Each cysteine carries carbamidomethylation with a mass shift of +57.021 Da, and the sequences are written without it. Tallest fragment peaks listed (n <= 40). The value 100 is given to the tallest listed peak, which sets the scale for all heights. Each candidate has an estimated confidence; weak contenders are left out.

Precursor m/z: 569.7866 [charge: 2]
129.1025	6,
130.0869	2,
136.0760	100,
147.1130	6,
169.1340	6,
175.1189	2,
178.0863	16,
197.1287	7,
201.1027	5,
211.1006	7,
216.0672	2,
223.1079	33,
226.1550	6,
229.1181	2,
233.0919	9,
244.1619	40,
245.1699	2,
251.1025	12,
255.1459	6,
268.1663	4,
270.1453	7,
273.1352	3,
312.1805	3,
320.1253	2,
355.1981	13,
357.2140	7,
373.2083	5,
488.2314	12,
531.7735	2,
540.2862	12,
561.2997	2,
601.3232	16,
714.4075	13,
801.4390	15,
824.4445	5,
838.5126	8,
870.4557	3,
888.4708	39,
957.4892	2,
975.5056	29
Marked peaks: 147.1130 -> y1 +K, 244.1619 -> y2 +P, 373.2083 -> y3 +E, 488.2314 -> y4 +D, 601.3232 -> y5 +L, 714.4075 -> y6 +L, 801.4390 -> y7 +S, 888.4708 -> y8 +S, 975.5056 -> y9 +S, 251.1025 -> b2 +YS, 129.1025 -> y1-18, 130.0869 -> y1-17, 226.1550 -> y2-18, 355.1981 -> y3-18, 870.4557 -> y8-18, 957.4892 -> y9-18, 233.0919 -> b2-18, 320.1253 -> b3-18, 223.1079 -> a2, 229.1181 -> int. LD, 136.0760 -> imm. Y
Plausible peptides:
#1 YSSSLLDEPK	99%
PTMs: none
Elemental formula: C50H79N11O19
Monoisotopic mass: 1137.5554 Da
Precursor error: +2.9 ppm
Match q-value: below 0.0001
Organism: Brucella abortus
Precursor neutral mass: 1137.559 Da

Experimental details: Sample from Brucella abortus. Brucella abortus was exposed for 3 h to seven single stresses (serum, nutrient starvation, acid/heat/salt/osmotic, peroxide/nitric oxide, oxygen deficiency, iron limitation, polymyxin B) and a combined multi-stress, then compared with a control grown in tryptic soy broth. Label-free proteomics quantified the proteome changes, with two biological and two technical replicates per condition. The sample: strain: 104-M; material: cells. Protein digestion was performed with trypsin. The mass spectrometer used for acquisition was Q Exactive.